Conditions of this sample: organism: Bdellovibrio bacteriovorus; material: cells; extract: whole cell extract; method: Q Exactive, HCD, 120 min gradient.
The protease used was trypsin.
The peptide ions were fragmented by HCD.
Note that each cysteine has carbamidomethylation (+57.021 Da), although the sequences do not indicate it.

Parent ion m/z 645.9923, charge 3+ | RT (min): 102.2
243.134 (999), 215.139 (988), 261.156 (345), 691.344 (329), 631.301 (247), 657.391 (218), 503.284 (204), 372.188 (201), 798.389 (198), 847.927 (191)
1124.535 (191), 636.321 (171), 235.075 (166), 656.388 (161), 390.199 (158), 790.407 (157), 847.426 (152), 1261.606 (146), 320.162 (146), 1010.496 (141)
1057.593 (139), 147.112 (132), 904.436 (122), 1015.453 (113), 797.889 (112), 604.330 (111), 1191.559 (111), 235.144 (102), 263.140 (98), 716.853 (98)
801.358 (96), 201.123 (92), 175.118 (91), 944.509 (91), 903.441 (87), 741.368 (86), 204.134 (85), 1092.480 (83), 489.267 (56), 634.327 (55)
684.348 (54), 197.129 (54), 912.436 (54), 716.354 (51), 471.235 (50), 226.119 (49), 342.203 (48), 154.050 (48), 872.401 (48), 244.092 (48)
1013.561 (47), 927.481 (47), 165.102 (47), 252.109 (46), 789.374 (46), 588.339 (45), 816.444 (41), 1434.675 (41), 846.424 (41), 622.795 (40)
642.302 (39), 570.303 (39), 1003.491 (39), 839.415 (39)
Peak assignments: b2 at 243.134, a2 at 215.139, y2 at 261.156, y6 at 691.344, y11 2+ at 631.301, y4 at 503.284, y3-H2O at 372.188, y14 2+ isotope at 798.389, y15 2+ isotope at 847.927, y10 at 1124.535, y3 at 390.199, y7 at 790.407, y15 2+ at 847.426, y11 at 1261.606, int. VYG at 320.162, y9 at 1010.496, y1 at 147.112, y14 2+ at 797.889, int. VY-CO at 235.144, int. VY at 263.140, y16-NH3 2+ at 903.441, y5 at 634.327, y13 2+ at 716.354, int. YGIH at 471.235, b3 at 342.203, int. EN at 244.092, int. HN at 252.109, y14-NH3 2+ at 789.374, y11-NH3 2+ at 622.795
Suggested sequence: LEVYGIHNGYVGMIENK
Probability: 99%
Mods: none | Theoretical neutral mass: 1934.9560 Da | Bonds covered: 13 of 16 | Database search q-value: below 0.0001 | Source protein: ATP-dependent 6-phosphofructokinase (pfkA, Q6MI00) | Protein's organism: Bdellovibrio bacteriovorus | Neutral mass: 1934.955 Da
Looks chimeric with: SM[+15.9949]IQDLVGEVGK (2+, m/z 646.33): y2 at 204.134, b2 at 235.075, y5 at 489.267, y6 at 588.339, y8 at 816.444, y9 at 944.509, y10 at 1057.593